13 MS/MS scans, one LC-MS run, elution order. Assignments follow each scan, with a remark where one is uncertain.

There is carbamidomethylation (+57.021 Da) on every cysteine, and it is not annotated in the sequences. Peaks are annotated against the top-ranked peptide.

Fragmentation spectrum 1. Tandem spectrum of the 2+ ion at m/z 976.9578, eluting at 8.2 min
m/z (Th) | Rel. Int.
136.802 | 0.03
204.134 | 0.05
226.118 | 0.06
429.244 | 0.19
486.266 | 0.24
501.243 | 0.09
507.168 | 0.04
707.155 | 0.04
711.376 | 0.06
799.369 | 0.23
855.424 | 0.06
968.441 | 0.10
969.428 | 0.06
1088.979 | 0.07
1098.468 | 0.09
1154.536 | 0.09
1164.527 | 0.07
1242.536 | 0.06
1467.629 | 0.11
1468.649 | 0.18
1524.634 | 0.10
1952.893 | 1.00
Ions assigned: {"y2": 204.134, "internal-PQ": 226.118, "y4": 429.244, "y5": 486.266, "b5": 501.243, "y7": 711.376, "b8": 799.369, "y9": 855.424, "prec-NH3^2": 968.441, "b10": 969.428, "b11": 1098.468, "y12": 1154.536, "b13": 1242.536, "b15": 1467.629, "prec": 1952.893}
Suggested sequence: GETGRP(ox)GQP(ox)GESGPQGPQGK
Probability: 35%
Alternative assignments: none of these 65%

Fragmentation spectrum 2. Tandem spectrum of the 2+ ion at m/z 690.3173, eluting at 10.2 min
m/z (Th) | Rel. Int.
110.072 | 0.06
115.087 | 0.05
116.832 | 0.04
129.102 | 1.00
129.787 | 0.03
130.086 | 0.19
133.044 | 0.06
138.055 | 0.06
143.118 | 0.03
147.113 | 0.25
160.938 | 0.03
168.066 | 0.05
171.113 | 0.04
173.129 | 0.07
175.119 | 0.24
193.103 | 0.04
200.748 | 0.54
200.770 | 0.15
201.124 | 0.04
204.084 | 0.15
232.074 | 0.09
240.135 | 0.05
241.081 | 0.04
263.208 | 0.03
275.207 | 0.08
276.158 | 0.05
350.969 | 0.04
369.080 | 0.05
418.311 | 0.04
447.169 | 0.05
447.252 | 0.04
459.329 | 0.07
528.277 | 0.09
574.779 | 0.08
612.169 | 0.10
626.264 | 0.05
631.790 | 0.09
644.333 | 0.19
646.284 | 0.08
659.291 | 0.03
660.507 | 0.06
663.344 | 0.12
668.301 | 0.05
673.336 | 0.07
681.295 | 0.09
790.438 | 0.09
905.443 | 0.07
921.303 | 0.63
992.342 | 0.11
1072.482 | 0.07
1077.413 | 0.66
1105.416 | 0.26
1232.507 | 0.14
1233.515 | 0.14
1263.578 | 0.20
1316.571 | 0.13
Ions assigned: {"y1-H2O": 129.102, "y1-NH3": 130.086, "a1": 133.044, "y1": 147.113, "b2": 232.074, "y2": 275.207, "b3": 369.080, "y4": 459.329, "y10^2": 574.779, "b5": 612.169, "b8": 921.303, "b9": 992.342, "b10": 1105.416, "b11": 1233.515}
Suggested sequence: CADENPPDALKK plus a sodium ion in place of a proton (+21.982 Da), site not determined
Probability: 90%
Alternative assignments: -

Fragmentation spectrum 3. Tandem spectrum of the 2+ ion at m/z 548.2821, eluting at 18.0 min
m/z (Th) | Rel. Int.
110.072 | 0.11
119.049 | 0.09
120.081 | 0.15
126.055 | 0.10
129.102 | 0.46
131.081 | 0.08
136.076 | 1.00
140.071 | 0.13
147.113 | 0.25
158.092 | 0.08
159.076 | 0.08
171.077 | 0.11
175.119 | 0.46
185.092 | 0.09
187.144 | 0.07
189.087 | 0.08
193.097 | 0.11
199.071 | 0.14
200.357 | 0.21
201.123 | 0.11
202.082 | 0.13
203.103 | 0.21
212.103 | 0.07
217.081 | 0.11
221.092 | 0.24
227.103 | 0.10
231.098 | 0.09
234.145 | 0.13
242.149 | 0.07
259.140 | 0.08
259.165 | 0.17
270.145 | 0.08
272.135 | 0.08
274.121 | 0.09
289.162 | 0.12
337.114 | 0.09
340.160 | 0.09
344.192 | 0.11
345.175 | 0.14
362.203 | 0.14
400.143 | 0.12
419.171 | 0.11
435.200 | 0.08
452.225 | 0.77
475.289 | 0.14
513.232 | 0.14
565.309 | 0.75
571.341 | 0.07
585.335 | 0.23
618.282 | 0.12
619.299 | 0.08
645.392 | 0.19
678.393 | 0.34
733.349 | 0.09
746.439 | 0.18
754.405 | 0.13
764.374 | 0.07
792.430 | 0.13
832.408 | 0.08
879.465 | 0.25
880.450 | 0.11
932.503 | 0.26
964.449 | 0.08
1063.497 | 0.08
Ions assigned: {"y1-H2O": 129.102, "Y immonium": 136.076, "y1": 147.113, "a2": 193.097, "b2": 221.092, "y2": 234.145, "y3-H2O": 344.192, "y3-NH3": 345.175, "y3": 362.203, "y4": 475.289, "y5-NH3": 571.341, "y6": 645.392, "y7": 746.439, "y9": 932.503}
Suggested sequence: YGETGLIQSK
Probability: 90%
Alternative assignments: -
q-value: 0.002

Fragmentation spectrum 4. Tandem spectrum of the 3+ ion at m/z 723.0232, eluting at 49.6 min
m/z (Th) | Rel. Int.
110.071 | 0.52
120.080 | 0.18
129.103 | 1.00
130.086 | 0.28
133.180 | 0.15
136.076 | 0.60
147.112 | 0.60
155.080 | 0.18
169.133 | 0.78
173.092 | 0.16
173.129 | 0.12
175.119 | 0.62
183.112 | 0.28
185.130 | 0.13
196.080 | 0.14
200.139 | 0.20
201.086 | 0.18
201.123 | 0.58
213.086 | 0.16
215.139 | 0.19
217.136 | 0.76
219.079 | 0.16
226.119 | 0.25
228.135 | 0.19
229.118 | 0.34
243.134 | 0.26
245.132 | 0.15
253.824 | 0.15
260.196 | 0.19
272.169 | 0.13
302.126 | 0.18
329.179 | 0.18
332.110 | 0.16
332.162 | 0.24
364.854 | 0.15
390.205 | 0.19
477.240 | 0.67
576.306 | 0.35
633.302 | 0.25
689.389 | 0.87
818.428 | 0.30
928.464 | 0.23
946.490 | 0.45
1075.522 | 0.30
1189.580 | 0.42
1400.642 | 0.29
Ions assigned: {"y1": 175.119, "a2": 217.136, "b2": 245.132, "b3": 332.162, "y4": 390.205, "y5": 477.240, "y6": 576.306, "y7": 689.389, "y8": 818.428, "y10-H2O": 928.464, "y10": 946.490, "y11": 1075.522, "y12": 1189.580}
Suggested sequence: IMSMIESGKNEGAELVSGGTR selected as M+1
Probability: 99%
Alternative assignments: -
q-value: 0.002

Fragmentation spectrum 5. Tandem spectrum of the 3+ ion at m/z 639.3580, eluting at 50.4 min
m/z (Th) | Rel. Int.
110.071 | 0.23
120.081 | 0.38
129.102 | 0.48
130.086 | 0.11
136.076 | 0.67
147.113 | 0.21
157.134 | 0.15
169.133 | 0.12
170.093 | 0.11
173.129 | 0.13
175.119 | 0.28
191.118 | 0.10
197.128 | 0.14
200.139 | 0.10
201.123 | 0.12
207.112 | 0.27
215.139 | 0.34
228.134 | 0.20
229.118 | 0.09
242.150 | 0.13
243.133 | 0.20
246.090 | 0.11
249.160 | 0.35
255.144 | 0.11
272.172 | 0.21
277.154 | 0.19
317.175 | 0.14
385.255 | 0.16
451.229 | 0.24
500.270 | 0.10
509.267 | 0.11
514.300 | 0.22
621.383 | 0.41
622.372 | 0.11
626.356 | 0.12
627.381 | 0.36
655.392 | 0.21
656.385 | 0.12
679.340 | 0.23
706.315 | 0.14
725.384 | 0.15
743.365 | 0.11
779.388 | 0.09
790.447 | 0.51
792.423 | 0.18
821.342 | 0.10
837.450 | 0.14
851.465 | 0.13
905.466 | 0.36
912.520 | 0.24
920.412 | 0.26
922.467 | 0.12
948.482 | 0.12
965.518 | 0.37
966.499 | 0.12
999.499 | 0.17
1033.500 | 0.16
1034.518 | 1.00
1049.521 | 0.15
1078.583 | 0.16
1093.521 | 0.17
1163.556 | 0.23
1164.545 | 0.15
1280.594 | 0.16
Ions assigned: {"H immonium": 110.071, "y1": 175.119, "b5": 500.270, "y5": 621.383, "b7": 725.384, "y7": 851.465, "y8-NH3": 948.482, "y8": 965.518, "y9": 1078.583}
Suggested sequence: PTSLTPQIINTEPVHLR
Probability: 90%
Alternative assignments: -
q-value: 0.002

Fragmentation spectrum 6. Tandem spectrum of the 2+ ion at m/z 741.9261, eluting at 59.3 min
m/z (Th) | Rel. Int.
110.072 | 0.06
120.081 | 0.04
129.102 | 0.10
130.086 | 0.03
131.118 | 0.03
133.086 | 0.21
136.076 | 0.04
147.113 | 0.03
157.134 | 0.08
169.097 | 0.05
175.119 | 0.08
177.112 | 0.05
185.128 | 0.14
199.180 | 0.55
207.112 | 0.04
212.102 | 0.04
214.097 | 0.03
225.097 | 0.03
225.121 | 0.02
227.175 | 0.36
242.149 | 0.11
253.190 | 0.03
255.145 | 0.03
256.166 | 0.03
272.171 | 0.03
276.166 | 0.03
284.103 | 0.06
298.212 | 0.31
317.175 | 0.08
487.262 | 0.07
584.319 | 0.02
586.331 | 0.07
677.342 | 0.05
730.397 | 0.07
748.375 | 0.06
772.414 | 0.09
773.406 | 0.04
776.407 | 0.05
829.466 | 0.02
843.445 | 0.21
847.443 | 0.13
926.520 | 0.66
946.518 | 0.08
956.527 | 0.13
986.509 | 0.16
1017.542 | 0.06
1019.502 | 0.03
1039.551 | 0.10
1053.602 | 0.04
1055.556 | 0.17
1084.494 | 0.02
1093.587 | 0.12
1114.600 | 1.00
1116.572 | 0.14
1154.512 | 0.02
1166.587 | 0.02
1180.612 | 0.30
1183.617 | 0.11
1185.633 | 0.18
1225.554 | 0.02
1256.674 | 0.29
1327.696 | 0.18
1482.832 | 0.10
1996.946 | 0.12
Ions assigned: {"a2": 157.134, "y1": 175.119, "b2": 185.128, "b3": 298.212, "y6": 730.397, "y7": 829.466, "y8": 926.520, "y9": 1055.556, "y10-NH3": 1166.587, "y10": 1183.617}
Suggested sequence: AILQEPVGQIWAR selected as M+2
Probability: 90%
Alternative assignments: -
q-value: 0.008

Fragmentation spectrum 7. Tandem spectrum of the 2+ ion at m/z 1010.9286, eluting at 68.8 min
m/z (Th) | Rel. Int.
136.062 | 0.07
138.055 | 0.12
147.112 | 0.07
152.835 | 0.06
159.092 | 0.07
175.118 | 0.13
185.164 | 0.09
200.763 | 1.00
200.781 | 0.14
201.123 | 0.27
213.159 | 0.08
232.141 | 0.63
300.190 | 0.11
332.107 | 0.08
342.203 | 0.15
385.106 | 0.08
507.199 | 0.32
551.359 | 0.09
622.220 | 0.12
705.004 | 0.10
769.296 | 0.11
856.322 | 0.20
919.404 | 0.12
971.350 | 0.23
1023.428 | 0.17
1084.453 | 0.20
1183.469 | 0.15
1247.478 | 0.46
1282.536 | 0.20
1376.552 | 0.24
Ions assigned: {"y1": 175.118, "b2": 201.123, "y2": 232.141, "internal-SED": 332.107, "y4": 507.199, "y5": 622.220, "y6": 769.296, "y7": 856.322, "b8-H2O": 919.404, "y8": 971.350, "y9": 1084.453, "y10": 1247.478, "y11": 1376.552}
Suggested sequence: LSSEDIEYIDSFDCN(deam)GR
Probability: 99%
Alternative assignments: -
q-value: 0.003

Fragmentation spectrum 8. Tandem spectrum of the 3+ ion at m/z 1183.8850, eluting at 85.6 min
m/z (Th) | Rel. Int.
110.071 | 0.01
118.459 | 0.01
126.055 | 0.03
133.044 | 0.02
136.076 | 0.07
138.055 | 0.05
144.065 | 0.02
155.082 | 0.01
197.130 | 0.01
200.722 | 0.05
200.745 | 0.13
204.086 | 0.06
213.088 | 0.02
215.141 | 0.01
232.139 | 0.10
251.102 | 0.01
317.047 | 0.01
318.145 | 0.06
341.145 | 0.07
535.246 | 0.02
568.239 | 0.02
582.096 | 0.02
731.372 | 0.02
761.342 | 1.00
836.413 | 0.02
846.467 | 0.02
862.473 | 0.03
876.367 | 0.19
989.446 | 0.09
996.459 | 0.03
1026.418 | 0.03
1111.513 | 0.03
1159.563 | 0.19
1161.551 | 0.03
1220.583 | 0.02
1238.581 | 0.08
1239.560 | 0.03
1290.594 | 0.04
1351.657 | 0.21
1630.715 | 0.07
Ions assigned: {"H immonium": 110.071, "C(cam) immonium": 133.044, "Y immonium": 136.076, "internal-PG": 155.082, "internal-PD": 213.088, "a2": 215.141, "y2": 232.139, "internal-YS": 251.102, "internal-PGY": 318.145, "internal-PDQ": 341.145, "y5": 535.246, "internal-PGYYS": 568.239, "y7": 761.342, "y8": 876.367, "y9": 989.446, "b10": 1026.418, "y11": 1159.563, "b12-H2O": 1220.583, "b12": 1238.581, "y12": 1290.594, "b13": 1351.657, "y15": 1630.715}
Suggested sequence: EICSPSSGAHIVLPGYYSPDQMGLLDPETSDGR selected as M+1
Probability: 90%
Alternative assignments: -
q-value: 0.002

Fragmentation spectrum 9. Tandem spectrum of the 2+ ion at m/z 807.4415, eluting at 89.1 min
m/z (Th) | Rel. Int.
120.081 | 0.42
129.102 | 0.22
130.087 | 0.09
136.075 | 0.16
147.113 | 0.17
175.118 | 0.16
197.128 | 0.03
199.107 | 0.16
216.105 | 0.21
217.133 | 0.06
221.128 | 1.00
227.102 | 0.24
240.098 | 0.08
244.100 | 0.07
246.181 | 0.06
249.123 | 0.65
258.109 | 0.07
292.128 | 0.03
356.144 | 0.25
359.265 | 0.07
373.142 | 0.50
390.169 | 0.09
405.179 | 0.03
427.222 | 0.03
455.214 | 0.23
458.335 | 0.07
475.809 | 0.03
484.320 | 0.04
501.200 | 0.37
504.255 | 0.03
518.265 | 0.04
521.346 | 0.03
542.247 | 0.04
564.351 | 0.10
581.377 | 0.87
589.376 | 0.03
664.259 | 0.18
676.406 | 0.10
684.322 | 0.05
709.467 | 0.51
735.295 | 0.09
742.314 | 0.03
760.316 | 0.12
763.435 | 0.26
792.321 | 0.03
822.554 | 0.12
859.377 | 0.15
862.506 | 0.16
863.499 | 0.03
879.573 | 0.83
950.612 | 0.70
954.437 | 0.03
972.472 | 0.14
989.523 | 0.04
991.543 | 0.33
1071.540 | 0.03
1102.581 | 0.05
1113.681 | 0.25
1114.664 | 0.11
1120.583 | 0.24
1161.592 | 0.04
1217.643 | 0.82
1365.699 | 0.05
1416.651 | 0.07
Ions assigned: {"Y immonium": 136.075, "y1": 175.118, "b2-CH4SO": 197.128, "internal-YAG": 292.128, "b3": 390.169, "y9^2": 475.809, "y4": 484.320, "b4": 501.200, "y5-NH3": 564.351, "y5": 581.377, "b5": 664.259, "y6": 709.467, "b6": 735.295, "b7": 792.321, "y7": 822.554, "y8": 879.573, "y9": 950.612, "y10": 1113.681}
Suggested sequence: LM(ox)EQ(-nh3)YAGIKPPVLR
Probability: 65%
Alternative assignments: none of these 35%

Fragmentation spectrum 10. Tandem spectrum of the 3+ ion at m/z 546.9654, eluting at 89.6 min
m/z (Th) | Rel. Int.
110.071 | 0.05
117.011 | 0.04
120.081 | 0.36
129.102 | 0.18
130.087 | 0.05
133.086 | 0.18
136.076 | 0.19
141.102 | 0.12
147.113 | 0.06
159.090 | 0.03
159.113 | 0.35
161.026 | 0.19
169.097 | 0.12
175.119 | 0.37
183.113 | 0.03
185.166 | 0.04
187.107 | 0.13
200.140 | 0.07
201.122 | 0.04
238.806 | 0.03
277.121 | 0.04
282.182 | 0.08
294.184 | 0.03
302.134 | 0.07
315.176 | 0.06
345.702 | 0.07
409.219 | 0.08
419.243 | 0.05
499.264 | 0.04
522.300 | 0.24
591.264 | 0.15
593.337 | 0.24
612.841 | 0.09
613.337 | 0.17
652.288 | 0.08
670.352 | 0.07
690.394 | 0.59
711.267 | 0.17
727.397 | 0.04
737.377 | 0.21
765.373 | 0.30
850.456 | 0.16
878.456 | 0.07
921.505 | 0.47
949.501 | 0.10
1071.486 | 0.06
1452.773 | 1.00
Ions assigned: {"F immonium": 120.081, "a2": 159.113, "b2-H2O": 169.097, "y1": 175.119, "b2": 187.107, "b3-H2O": 282.182, "y6^2": 345.702, "y3": 409.219, "y4": 522.300, "y5": 593.337, "b6": 652.288, "y12^2": 670.352, "y6": 690.394, "a7": 737.377, "b7": 765.373, "b8": 878.456, "a9": 921.505, "b9": 949.501, "y13": 1452.773}
Suggested sequence: SVLDTNLLAPAIFSR with a sodium ion in place of a proton (+21.982 Da); the site is not settled
Probability: 90%
Alternative assignments: -

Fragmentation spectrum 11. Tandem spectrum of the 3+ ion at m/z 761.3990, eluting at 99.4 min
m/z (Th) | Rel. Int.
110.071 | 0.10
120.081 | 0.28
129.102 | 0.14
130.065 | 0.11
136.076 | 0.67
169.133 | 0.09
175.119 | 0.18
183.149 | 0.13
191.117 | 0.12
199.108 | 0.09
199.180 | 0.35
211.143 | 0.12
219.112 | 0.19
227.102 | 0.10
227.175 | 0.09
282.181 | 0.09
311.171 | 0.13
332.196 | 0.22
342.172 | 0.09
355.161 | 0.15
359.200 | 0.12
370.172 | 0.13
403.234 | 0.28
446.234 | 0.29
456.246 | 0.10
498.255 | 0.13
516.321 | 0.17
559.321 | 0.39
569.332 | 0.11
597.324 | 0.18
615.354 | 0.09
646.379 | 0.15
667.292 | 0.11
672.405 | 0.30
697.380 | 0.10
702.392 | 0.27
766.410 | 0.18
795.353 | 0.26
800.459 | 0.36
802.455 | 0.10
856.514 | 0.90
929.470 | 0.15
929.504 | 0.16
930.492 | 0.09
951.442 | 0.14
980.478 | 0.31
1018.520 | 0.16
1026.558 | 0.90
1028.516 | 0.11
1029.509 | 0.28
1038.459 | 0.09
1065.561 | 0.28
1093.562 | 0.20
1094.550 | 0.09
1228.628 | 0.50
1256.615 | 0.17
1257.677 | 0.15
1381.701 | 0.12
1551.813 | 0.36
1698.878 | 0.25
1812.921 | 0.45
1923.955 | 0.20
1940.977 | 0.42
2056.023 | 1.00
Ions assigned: -
Suggested sequence: no confident match

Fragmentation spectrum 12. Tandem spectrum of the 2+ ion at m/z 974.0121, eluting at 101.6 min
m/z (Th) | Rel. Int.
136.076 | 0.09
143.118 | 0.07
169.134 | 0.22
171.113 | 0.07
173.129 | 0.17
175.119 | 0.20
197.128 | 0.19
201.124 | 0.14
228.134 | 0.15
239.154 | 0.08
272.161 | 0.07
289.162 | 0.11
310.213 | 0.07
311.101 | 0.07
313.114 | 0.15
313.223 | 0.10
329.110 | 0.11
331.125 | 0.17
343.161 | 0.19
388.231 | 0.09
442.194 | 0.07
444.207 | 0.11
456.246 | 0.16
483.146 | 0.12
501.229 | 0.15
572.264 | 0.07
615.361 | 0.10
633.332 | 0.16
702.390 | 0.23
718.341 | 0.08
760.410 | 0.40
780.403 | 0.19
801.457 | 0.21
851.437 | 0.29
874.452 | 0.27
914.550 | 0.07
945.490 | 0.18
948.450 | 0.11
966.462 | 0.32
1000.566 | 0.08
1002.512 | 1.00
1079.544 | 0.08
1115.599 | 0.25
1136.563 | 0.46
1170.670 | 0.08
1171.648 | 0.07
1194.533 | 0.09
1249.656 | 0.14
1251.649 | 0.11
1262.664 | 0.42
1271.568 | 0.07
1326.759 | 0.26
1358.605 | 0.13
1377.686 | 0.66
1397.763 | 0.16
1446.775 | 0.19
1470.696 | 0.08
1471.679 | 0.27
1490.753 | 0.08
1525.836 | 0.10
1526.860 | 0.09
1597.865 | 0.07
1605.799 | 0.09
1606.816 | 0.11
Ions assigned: {"a2": 143.118, "b2": 171.113, "y1": 175.119, "b3": 228.134, "internal-GGID": 343.161, "y4": 388.231, "b5": 456.246, "y7": 760.410, "y16-NH3^2": 851.437, "y8": 874.452, "y9": 945.490, "y10": 1002.512, "y11": 1115.599, "y12": 1262.664, "y13": 1377.686, "y15": 1605.799}
Suggested sequence: IGGIDIDFLGANPFQGGVR selected as M+1
Probability: 99%
Alternative assignments: -
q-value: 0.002

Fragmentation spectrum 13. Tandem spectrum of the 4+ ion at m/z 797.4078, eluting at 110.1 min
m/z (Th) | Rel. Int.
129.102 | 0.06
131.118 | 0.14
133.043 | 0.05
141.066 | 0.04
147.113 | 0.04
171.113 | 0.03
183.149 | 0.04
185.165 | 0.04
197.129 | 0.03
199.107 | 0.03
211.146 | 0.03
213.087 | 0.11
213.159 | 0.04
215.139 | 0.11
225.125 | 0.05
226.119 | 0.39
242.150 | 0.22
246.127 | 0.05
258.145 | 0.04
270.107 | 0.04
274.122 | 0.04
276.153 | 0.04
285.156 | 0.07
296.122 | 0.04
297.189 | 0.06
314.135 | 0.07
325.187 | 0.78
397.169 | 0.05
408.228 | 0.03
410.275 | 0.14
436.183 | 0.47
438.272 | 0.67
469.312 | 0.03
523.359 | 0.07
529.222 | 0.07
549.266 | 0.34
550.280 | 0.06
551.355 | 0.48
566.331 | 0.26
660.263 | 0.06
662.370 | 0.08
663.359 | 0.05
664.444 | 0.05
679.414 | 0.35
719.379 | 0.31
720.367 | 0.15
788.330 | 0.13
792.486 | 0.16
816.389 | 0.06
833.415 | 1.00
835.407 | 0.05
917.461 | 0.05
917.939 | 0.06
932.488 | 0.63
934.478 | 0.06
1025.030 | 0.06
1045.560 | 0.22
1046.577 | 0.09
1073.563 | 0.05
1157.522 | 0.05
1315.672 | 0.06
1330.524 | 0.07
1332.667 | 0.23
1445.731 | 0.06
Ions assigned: {"y1-H2O": 129.102, "C(cam) immonium": 133.043, "y1": 147.113, "internal-IG": 171.113, "internal-VI-CO": 185.165, "internal-PD": 213.087, "internal-VI": 213.159, "b2-NH3": 225.125, "internal-QP": 226.119, "b2": 242.150, "internal-CI-CO": 246.127, "y2-H2O": 258.145, "internal-CI": 274.122, "y2": 276.153, "internal-NGL": 285.156, "internal-PDT-H2O": 296.122, "internal-PDT": 314.135, "internal-PQV": 325.187, "y3": 436.183, "internal-PQVI": 438.272, "internal-PDTTN": 529.222, "y4": 549.266, "internal-PQVII": 551.355, "b5": 566.331, "internal-PDTTNM": 660.263, "b6": 679.414, "y6": 719.379, "b7": 792.486, "y7-NH3": 816.389, "y7": 833.415, "y8": 932.488, "y9": 1045.560, "y12-NH3": 1315.672, "y12": 1332.667}
Suggested sequence: IQPQVIIPDTTNMQCIGTEIVNGLLCEK selected as M+2
Probability: 85%
Alternative assignments: none of these 15%
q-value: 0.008

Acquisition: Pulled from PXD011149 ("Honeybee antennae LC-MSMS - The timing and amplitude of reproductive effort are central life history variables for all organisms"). The origin of the sample is Apis mellifera. Nurse bee antennae homogenized in liquid nitrogen, urea/thiourea/CHAPS lysis, trypsin digestion, high pH reversed-phase fractionation into 7 fractions; nano-LC-MS/MS on Q Exactive HF with EASY-nLC 1200; label-free quantification in PEAKS. Proteolysis was carried out with trypsin.